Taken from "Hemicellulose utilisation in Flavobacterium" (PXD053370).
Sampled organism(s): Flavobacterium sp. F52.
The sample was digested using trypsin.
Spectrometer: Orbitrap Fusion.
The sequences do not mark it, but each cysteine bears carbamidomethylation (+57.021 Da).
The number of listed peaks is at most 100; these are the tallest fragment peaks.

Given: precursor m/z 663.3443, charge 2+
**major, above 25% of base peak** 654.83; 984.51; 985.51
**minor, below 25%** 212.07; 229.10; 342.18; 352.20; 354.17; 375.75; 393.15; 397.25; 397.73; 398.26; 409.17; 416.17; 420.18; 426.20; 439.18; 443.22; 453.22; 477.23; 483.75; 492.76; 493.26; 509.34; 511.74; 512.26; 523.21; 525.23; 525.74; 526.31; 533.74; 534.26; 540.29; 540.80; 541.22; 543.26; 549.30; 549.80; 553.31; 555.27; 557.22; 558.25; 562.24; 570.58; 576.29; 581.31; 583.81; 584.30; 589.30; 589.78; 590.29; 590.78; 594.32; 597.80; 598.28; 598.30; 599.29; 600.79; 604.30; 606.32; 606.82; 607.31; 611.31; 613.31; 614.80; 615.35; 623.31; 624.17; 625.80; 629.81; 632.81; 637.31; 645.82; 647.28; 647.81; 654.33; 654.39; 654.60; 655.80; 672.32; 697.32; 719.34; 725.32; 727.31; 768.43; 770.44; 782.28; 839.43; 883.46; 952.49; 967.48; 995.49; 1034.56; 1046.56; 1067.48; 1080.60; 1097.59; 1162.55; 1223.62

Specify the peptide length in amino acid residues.
The peptide has 11 residues.

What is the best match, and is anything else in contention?
NNITDNKEHLK 0.99

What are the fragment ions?
m/z 212.07: b2-NH3
m/z 229.10: b2
m/z 342.18: b3
m/z 397.25: y3
m/z 426.20: b4-NH3
m/z 443.22: b4
m/z 483.75: y8-H2O(2+)
m/z 492.76: y8(2+)
m/z 525.23: b9-NH3(2+)
m/z 533.74: b9(2+)
m/z 540.29: y9-H2O(2+)
m/z 541.22: b5-NH3
m/z 549.30: y9(2+)
m/z 549.80: y9(2+) iso1
m/z 558.25: b5
m/z 590.29: b10(2+)
m/z 597.80: y10-NH3(2+)
m/z 606.32: y10(2+)
m/z 606.82: y10(2+) iso1
m/z 654.33: precursor-H2O(2+)
m/z 654.39: y5
m/z 654.83: precursor-NH3(2+)
m/z 768.43: y6
m/z 883.46: y7
m/z 967.48: y8-NH3
m/z 984.51: y8
m/z 985.51: y8 iso1
m/z 1097.59: y9
m/z 1162.55: b10-NH3

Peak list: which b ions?
b2, b3, b4, b5, b9 and b10.

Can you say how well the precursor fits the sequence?
m/z (calc) = 663.3440; error = +0.4 ppm.